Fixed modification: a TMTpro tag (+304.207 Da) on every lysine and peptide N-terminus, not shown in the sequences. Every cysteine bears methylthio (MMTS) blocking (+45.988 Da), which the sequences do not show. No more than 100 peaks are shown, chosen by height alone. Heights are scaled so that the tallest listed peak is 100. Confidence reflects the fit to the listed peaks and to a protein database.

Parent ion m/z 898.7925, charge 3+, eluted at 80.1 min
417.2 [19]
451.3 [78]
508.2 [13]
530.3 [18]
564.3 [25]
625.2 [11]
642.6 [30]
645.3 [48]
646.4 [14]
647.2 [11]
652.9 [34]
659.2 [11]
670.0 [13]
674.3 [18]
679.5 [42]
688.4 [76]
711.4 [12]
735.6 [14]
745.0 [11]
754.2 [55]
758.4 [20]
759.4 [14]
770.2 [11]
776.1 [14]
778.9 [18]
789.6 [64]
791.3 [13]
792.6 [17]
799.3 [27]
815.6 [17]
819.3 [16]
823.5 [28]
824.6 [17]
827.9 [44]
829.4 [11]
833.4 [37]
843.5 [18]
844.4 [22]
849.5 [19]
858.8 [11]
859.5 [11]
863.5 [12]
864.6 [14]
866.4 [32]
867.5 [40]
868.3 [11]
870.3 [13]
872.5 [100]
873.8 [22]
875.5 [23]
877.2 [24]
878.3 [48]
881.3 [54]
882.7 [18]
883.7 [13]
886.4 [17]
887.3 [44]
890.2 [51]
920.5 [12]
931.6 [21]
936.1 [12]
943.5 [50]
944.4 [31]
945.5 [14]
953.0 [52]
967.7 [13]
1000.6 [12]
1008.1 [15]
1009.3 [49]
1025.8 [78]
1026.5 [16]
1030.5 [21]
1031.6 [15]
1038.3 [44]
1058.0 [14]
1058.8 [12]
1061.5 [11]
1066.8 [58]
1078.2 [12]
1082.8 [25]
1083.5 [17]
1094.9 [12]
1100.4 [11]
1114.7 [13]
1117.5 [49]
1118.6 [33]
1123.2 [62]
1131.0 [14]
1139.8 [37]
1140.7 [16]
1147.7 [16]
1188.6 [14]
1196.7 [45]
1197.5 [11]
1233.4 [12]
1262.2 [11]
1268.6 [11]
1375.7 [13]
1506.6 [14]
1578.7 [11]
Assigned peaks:
mz,ion
417.2,y3+ +LER
530.3,y4+ +L
645.3,y5+ +D
758.4,y6+ +I
886.4,y7+ +Q
943.5,y8+ +G
1030.5,y9+ +S
1117.5,y10+ +S
1188.6,y11+ +A
882.7,y16++
674.3,b3+ +QLQ
931.6,b6+ +GSI
1375.7,b10+
1506.6,b11+ +M
754.2,b11++
789.6,b12++ +A
1025.8,b17++
1139.8,b19++ +DL
745.0,b11-H2O++
867.5,b14-H2O++
944.4,y8+ iso1
1031.6,y9+ iso1
1118.6,y10+ iso1
Peptide candidates:
- QLQGSIEDEAMASSGQIDLLER, 99%
Elemental formula: C106[13C]7H189N29[15N]2O42S | Calculated mass: 2693.3503 Da | Precursor mass error: +2.0 ppm | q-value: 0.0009 | Protein: Adenomatous polyposis coli protein (APC, P25054) | Residues: 50-71 | Taxon: Homo sapiens | Neutral mass: 2693.356 Da

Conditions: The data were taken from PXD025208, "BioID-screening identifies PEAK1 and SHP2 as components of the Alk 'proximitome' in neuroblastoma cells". The sample comes from Homo sapiens. Experimental condition: strain: neuroblastoma cell line expressing inducible ALK-BirA*; material: cells; extract: streptavidin pull-down of biotinylated proteins. Peptides were generated by digestion with trypsin. Spectra were acquired by CID fragmentation; the instrument was Orbitrap Fusion Lumos. Fragment masses are of low resolution, good to about 0.5 m/z.